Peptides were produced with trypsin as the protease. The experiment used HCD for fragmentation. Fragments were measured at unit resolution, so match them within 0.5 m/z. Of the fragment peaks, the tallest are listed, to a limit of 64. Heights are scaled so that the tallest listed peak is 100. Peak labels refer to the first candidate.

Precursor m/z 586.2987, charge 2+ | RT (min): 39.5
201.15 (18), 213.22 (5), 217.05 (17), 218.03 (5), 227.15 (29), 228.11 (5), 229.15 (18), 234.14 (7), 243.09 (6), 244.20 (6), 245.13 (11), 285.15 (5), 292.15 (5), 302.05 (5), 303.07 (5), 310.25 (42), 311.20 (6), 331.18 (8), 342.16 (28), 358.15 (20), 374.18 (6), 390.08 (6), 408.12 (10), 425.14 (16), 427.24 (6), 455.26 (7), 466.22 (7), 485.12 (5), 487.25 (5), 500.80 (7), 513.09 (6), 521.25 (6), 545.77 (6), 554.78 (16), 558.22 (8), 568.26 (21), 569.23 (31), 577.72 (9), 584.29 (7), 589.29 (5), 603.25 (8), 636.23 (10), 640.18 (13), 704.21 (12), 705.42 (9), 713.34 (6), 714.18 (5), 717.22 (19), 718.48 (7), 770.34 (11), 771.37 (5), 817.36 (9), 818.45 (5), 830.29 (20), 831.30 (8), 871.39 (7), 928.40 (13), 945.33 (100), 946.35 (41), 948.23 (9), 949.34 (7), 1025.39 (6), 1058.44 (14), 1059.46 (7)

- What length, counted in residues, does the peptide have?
  Its length is 9 residues.

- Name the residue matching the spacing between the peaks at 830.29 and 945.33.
  For a gap of 115.04, the match is aspartate (D), with residue mass 115.03.

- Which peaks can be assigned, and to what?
  227.15  b2
292.15  y2-H2O
310.25  y2
342.16  b3
408.12  y3-NH3
425.14  y3
427.24  a4
455.26  b4
584.29  b5
717.22  y5
830.29  y6
831.30  y6 isotope
928.40  y7-NH3
945.33  y7
946.35  y7 isotope
1025.39  b8
1058.44  y8
1059.46  y8 isotope

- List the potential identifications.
  LIDLEYDYK
ID confidence: confident, 99%
Competing matches: nothing close